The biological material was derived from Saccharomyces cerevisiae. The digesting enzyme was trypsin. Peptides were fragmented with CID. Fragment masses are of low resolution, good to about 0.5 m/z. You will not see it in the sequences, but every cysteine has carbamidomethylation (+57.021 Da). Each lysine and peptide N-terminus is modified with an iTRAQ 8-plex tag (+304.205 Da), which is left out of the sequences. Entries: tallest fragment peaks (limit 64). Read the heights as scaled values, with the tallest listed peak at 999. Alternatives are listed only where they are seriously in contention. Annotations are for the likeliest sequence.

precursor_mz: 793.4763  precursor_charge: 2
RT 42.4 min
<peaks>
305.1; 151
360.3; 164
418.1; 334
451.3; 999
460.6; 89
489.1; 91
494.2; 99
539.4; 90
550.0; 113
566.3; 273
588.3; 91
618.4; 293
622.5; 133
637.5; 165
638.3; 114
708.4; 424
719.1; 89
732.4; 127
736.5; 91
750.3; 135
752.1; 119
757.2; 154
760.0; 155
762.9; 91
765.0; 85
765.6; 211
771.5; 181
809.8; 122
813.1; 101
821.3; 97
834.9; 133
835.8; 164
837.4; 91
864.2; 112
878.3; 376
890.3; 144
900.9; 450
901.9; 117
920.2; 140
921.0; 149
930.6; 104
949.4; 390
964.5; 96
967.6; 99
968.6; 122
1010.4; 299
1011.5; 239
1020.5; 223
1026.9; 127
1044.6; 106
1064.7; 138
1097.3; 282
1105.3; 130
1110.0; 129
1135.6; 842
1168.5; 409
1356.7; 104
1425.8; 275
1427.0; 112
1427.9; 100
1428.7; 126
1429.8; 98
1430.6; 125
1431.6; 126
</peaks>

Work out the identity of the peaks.
y1 = 451.3, y2 = 566.3, y3 = 637.5, y4 = 708.4, y5 = 821.3, y6 = 968.6, y8 = 1168.5, b1 = 418.1, b2 = 489.1, b3 = 618.4, b4 = 765.6, b5 = 878.3, b6 = 949.4, b7 = 1020.5, b8 = 1135.6

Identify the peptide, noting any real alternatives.
#1 IAEFLAADK, 0.99

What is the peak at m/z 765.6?
Peak m/z 765.6 -> b4: the first 4 residues (IAEF), charge 1+.